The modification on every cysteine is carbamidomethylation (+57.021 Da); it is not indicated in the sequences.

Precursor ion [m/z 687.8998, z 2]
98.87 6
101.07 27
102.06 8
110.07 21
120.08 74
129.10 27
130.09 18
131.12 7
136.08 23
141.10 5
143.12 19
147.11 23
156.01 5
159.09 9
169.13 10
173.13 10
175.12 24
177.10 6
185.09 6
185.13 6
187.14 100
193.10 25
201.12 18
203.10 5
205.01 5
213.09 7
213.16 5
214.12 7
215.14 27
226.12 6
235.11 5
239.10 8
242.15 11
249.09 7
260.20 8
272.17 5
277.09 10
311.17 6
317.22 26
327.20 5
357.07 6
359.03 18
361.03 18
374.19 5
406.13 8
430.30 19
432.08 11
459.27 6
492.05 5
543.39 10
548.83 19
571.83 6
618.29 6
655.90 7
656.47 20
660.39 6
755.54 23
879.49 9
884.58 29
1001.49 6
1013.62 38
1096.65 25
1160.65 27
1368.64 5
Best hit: TLM[+15.9949]EEVLLLGLK
How sure: 99%
Modifications: oxidation on M3
Formula: C62H111N13O19S
Monoisotopic mass: 1373.7840 Da
Matched intensity: 41%
Cleavages seen: 10 of 11
Fragment assignments: {"a2": 187.14, "y9": 1013.62, "y8": 884.58, "y1-H2O": 129.10, "b2": 215.14, "y3": 317.22, "y7": 755.54, "y1": 147.11, "y6": 656.47, "y4": 430.30, "y1-NH3": 130.09, "y5": 543.39, "y2": 260.20, "immonium E": 102.06, "int M[+15.9949]EE": 406.13, "precursor-CH4SO++": 655.90, "y10-H2O++": 571.83}

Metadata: Taxon: Homo sapiens. Sample conditions: run type: fraction series; strain: Hep3B; material: cells; health: hepatocellular carcinoma; method: Q Exactive, data-dependent LC-MS/MS; fraction: fraction 15. Precursor fragmentation: HCD.